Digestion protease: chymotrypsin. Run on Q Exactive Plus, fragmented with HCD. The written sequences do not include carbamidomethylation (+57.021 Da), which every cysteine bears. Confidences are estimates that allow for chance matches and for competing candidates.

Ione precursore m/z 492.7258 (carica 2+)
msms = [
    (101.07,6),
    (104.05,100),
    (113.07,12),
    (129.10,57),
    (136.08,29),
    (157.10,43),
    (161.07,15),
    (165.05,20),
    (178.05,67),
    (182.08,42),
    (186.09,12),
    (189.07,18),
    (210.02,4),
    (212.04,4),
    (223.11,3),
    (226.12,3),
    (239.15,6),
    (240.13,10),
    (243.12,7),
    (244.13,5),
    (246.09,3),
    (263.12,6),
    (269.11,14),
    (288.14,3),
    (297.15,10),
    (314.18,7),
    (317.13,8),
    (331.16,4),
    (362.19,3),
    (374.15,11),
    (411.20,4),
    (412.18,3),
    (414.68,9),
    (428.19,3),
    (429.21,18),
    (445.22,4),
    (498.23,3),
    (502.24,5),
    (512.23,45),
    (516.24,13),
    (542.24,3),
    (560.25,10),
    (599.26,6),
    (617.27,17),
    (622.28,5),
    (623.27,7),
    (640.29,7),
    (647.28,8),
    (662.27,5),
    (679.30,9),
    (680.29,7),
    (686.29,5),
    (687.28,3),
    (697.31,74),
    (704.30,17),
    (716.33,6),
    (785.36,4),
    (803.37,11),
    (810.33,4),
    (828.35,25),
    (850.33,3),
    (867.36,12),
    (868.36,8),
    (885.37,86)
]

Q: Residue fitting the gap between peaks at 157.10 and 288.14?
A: The gap equals 131.04 and corresponds to methionine (M), which has a residue mass of 131.04.

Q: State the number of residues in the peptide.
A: 9 residues.

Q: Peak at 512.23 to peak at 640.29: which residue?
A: The peaks are 128.06 apart, matching glutamine (Q) with residue mass 128.06.

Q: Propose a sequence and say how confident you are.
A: VGMGQKDSY
Confidence in the match: 99%

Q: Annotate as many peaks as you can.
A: [(101.07, "imm. Q"), (104.05, "imm. M"), (129.10, "a2"), (136.08, "imm. Y"), (157.10, "b2"), (161.07, "int GM-CO"), (182.08, "y1"), (186.09, "int GQ"), (189.07, "int GM"), (244.13, "int KD"), (246.09, "int GMG"), (269.11, "y2"), (288.14, "b3"), (314.18, "int GQK"), (317.13, "int MGQ"), (331.16, "int KDS"), (374.15, "int GMGQ"), (414.68, "y7++"), (429.21, "int GQKD"), (445.22, "int MGQK"), (512.23, "y4"), (622.28, "y5-H2O"), (623.27, "y5-NH3"), (640.29, "y5"), (679.30, "y6-H2O"), (680.29, "y6-NH3"), (697.31, "y6"), (716.33, "b7"), (785.36, "b8-H2O"), (803.37, "b8"), (828.35, "y7"), (867.36, "y8-H2O"), (885.37, "y8")]